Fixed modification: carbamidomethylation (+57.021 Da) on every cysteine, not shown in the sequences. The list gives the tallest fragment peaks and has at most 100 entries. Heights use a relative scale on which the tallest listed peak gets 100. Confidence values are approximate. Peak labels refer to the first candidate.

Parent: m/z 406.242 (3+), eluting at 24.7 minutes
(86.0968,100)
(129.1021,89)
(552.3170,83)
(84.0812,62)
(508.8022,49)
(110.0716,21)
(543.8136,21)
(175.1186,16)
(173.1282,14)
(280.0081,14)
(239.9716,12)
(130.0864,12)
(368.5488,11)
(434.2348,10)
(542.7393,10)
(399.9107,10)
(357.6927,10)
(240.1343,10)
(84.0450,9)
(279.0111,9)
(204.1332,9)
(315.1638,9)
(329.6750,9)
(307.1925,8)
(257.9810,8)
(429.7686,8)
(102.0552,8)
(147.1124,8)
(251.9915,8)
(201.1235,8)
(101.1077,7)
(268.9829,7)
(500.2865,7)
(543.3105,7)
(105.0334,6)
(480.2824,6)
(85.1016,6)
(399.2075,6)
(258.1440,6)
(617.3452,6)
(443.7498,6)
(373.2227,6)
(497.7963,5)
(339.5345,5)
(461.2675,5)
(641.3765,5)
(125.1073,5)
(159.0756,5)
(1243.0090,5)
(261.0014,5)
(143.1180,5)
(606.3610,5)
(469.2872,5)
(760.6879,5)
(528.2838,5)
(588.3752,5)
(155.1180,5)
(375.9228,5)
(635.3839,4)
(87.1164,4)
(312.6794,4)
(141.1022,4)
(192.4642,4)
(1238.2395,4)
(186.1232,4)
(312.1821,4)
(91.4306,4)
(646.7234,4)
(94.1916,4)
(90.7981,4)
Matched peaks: y1 +R at 175.1186, y5 at 617.3452, y6 2+ +K at 373.2227, y7 2+ +L at 429.7686, y8 2+ +T at 480.2824, y9 2+ +G at 508.8022, y9 3+ at 339.5345, y10 2+ +S at 552.3170, y10 3+ at 368.5488, b2 +LS at 201.1235, b3 +G at 258.1440, b9 2+ at 443.7498, y9-NH3 2+ at 500.2865, y10-H2O 2+ at 543.3105, y10-NH3 2+ at 543.8136, b3-H2O at 240.1343, a2 at 173.1282, internal GT at 159.0756, Q-NH3 immonium at 84.0450, K-NH3 immonium at 84.0812, L/I immonium at 86.0968, K immonium at 101.1077
Candidate: LSGTLKSQARR (firm, 99%)
PTMs: none | Elemental formula: C50H93N19O16 | Calculated monoisotopic mass: 1215.7048 Da | Intensity explained: 52% | Backbone bonds with an ion: 8 of 10 | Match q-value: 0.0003 | Protein match: ATP-dependent RNA helicase SUPV3L1, mitochondrial (SUPV3L1, Q8IYB8) | Organism: Homo sapiens | Residues the ladder does not order: S7-A9

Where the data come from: The study's record names Homo sapiens and Mus musculus. Proteins were digested with trypsin. Mass spectrometer: Q Exactive.